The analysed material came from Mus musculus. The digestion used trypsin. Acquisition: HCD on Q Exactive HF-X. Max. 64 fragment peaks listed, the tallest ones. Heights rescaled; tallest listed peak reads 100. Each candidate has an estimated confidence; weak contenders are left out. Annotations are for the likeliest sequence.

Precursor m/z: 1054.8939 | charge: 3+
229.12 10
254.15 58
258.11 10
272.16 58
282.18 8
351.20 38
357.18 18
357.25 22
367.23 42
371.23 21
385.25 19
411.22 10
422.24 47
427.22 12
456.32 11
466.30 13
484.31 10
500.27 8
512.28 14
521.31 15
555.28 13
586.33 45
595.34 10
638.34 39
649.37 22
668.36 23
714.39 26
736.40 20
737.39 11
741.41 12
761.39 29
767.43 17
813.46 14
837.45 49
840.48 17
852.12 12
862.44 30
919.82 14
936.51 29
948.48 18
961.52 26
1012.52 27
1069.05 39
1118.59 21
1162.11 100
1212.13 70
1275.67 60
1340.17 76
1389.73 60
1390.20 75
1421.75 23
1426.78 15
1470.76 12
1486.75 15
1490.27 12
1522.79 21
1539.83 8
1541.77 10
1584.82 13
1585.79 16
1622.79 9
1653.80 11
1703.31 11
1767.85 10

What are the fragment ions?
229.12 = int VE, 254.15 = b3-H2O, 258.11 = int EQ, 272.16 = b3, 351.20 = y3, 357.18 = int VEQ, 357.25 = a4, 367.23 = b4-H2O, 371.23 = int ASIV, 385.25 = b4, 422.24 = y4, 456.32 = a5, 466.30 = b5-H2O, 484.31 = b5, 521.31 = y5, 595.34 = b6-H2O, 649.37 = y7, 736.40 = y8, 741.41 = b7, 837.45 = y9, 840.48 = b8, 936.51 = y10, 948.48 = y18 2+, 1012.52 = y19 2+, 1069.05 = y20 2+, 1118.59 = y21 2+, 1162.11 = y22 2+, 1275.67 = y24 2+, 1340.17 = y25 2+, 1389.73 = y26 2+

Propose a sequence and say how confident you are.
LASIVEQVSVLQNQGREMMLVTSGAVAFGK
Chance of being right: 99%

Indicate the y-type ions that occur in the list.
y3, y4, y5, y7, y8, y9, y10, y18, y19, y20, y21, y22, y24, y25 and y26.

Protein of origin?
Delta-1-pyrroline-5-carboxylate synthase (Aldh18a1, Q9Z110), residues 95 to 124.

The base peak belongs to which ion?
m/z 1162.11: y22 2+, the last 22 residues (SVLQNQGREMMLVTSGAVAFGK), charge 2+.